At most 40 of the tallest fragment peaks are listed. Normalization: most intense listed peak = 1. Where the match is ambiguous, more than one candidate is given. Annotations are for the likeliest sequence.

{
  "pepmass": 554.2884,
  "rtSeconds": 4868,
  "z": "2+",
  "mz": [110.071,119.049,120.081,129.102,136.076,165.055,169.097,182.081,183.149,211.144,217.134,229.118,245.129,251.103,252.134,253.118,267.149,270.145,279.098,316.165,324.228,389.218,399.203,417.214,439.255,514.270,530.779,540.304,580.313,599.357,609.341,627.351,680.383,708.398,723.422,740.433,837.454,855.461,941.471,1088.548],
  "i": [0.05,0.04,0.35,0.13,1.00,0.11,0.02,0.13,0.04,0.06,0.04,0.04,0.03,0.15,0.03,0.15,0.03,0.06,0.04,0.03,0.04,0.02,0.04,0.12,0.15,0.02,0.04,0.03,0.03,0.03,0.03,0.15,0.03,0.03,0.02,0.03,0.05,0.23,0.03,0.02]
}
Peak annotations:
253.118  y2
245.129  b2
316.165  b3
417.214  b4
514.270  b5
627.351  b6
740.433  b7
855.461  b8
399.203  b4-H2O
609.341  b6-H2O
837.454  b8-H2O
217.134  a2
389.218  a4
599.357  a6
169.097  internal PA
183.149  internal PL-CO
211.144  internal PL
229.118  internal LD
251.103  internal DY-CO
252.134  internal PAT-H2O
270.145  internal PAT
279.098  internal DY
324.228  internal PLL
439.255  internal PLLD
120.081  imm. F
136.076  imm. Y
Sequence: FPATPLLDYA - 0.99
PTMs: none
Bonds covered: 7 of 9
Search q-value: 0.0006
Protein: ATP-citrate synthase (ACLY, P53396)
Position in protein: 998-1007
Species: Homo sapiens
Neutral mass: 1106.562 Da

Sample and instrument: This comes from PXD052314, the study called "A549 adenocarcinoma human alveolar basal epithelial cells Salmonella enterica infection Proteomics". The study covers Escherichia coli and Homo sapiens. Conditions of this sample: strain: A549; material: cells. Digestion enzyme: none used. These are HCD spectra acquired on Orbitrap Exploris 480.